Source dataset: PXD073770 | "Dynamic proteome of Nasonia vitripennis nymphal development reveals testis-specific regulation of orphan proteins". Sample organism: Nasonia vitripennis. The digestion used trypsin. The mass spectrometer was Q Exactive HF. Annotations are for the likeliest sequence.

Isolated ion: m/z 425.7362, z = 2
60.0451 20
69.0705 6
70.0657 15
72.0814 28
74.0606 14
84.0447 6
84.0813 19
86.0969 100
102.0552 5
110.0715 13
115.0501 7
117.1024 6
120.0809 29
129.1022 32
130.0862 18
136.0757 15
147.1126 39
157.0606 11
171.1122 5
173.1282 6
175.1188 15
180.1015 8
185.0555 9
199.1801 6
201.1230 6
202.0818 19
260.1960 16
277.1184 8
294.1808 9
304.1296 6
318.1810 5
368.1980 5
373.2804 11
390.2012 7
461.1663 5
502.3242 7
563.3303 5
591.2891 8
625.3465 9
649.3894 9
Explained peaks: y1+ at 147.1126; y2+ at 260.1960; y3+ at 373.2804; y4+ at 502.3242; y5+ at 649.3894; b2+ at 202.0818; y1-H2O+ at 129.1022; y1-NH3+ at 130.0862; b2-NH3+ at 185.0555; b4-NH3+ at 461.1663; a1+ at 60.0451; internal FE at 277.1184; internal FEL at 390.2012; imm. E-H2O at 84.0447; imm. K-NH3 at 84.0813; imm. L/I at 86.0969; imm. E at 102.0552; imm. F at 120.0809
Call: SNFELLK (confidence 0.99)
Elemental formula: C39H63N9O12; Calculated monoisotopic mass: 849.4596 Da; Error: -2.1 ppm; Bonds covered: 5 of 6; Taxon: Nasonia vitripennis; Observed mass: 849.458 Da; Stretches of unproven order: S1-N2